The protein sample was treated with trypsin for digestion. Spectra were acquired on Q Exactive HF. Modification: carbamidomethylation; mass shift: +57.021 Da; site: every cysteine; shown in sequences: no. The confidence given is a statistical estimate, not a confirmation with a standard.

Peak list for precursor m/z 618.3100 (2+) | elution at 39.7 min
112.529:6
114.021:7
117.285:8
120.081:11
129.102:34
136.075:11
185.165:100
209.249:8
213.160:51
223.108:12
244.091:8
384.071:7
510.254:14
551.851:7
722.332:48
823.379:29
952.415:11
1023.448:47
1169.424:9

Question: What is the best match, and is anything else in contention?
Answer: VLAETPDSFEK (confidence 0.99)

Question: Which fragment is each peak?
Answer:
510.254,y4
722.332,y6
823.379,y7
952.415,y8
1023.448,y9
213.160,b2
129.102,y1-H2O
185.165,a2
120.081,immonium F

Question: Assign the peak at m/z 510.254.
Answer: m/z 510.254 represents y4, namely the last 4 residues (SFEK), charge 1+.

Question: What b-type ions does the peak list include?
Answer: b2.

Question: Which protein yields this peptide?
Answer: Nuclear pore complex protein Nup88 (NUP88, Q99567), residues 521 to 531.